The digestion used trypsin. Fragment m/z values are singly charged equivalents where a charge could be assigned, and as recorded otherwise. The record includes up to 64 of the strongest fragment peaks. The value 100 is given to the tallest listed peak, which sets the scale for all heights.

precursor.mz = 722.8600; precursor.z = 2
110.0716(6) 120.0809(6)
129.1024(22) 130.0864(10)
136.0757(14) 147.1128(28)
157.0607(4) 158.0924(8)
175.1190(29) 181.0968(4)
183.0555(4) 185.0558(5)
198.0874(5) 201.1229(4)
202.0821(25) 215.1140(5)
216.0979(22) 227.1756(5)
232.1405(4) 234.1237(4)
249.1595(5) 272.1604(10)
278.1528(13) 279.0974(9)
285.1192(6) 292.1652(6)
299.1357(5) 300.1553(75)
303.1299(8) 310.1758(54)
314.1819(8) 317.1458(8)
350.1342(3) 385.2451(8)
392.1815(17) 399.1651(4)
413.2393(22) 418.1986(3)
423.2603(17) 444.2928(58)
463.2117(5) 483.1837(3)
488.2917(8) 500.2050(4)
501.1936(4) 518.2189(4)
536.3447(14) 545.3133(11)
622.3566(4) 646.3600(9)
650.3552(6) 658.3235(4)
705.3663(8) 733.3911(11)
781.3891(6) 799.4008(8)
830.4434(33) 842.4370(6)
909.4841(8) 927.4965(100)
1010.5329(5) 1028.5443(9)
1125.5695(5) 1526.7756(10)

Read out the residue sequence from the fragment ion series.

Neutral mass 1443.705 Da (precursor m/z 722.8600, 2+).

y ladder, read from the C-terminal end, beginning with water plus a proton (19.018):
y1 147.1128: +128.0950 = K
y2 278.1528: +131.0400 = M
y4 488.2917: +210.1389 = a gap consistent with L/I + P
y5 545.3133: +57.0216 = G
y6 646.3600: +101.0467 = T
y7 733.3911: +87.0311 = S
y8 830.4434: +97.0523 = P
y9 927.4965: +97.0531 = P
y10 1028.5443: +101.0478 = T
The whole peptide (MH+) lies 416.17 above the last y ion, matching a gap, not read here

b ions, from the N-terminus, starting at a proton (1.007):
b2 202.0821: +201.0748 = a gap consistent with N + S
b3 303.1299: +101.0478 = T
b5 518.2189: +215.0890 = a gap consistent with N + T, or Q + S

From b 303.1299, y 1028.5443 and the neutral mass: 114.05 = N

Putting the steps together: [gap 201.0748]TNTPPSTG[gap 210.1389]MK. This is not a full sequence.

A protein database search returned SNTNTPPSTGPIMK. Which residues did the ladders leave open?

Gap 201.0748 -> SN (201.075)
Gap 210.1389 -> PI (210.137)
The whole peptide comes to 1443.703 Da, against 1443.705 measured.

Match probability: 99%
Labelled peaks: 129.1024 -> y1-H2O; 130.0864 -> y1-NH3; 147.1128 -> y1; 185.0558 -> b2-NH3; 202.0821 -> b2; 278.1528 -> y2; 285.1192 -> b3-H2O; 299.1357 -> int(TNT-H2O); 303.1299 -> b3; 317.1458 -> int(TNT); 399.1651 -> b4-H2O; 488.2917 -> y4; 500.2050 -> b5-H2O; 501.1936 -> b5-NH3; 518.2189 -> b5; 545.3133 -> y5; 646.3600 -> y6; 733.3911 -> y7; 830.4434 -> y8; 909.4841 -> y9-H2O; 927.4965 -> y9; 1010.5329 -> y10-H2O; 1028.5443 -> y10; 1125.5695 -> y11-NH3